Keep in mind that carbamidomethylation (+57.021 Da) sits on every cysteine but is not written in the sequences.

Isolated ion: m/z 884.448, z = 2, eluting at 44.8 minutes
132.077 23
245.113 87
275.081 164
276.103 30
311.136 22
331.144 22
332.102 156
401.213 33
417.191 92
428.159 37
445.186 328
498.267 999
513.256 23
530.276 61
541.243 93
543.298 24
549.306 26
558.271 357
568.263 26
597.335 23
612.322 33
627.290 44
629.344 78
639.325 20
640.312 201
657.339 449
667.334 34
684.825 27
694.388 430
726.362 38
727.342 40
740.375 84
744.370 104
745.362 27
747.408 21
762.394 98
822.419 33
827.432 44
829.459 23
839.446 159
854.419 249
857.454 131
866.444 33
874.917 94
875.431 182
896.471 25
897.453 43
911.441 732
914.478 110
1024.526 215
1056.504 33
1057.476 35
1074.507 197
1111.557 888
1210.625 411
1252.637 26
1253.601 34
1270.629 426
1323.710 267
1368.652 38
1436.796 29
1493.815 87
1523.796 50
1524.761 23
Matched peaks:
y(2) +PE	245.113
y(3) +R	401.213
y(4) +P	498.267
y(5) +V	597.335
y(6) +P	694.388
y(7) +C	854.419
y(8) +G	911.441
y(9) +L	1024.526
y(10) +S	1111.557
y(11) +V	1210.625
y(12) +L	1323.710
y(13) +L	1436.796
y(14) +G	1493.815
y(14)++	747.408
y(15)++ +C	827.432
b(2) +NC	275.081
b(3) +G	332.102
b(4) +L	445.186
b(5) +L	558.271
b(6) +V	657.339
b(7) +S	744.370
b(8) +L	857.454
b(9) +G	914.478
b(10) +C	1074.507
b(12) +PV	1270.629
b(14)++ +PR	762.394
b(4)-NH3	428.159
b(5)-NH3	541.243
b(6)-H2O	639.325
b(6)-NH3	640.312
b(7)-H2O	726.362
b(7)-NH3	727.342
b(8)-H2O	839.446
b(9)-H2O	896.471
b(9)-NH3	897.453
b(10)-H2O	1056.504
b(10)-NH3	1057.476
b(12)-NH3	1253.601
a(4)	417.191
a(5)	530.276
a(6)	629.344
a(8)	829.459
int(CGL)	331.144
Best hit: NCGLLVSLGCPVPRPE
ID confidence: very high, 99%
PTMs: only the fixed ones | Chemical formula: C75H126N22O23S2 | Share of listed intensity explained: 90% | Observed mass: 1766.881 Da

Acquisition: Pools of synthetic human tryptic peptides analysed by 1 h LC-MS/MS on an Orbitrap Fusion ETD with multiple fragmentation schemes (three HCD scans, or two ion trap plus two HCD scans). Fragmentation mode: HCD. These are synthetic peptides, not a digest.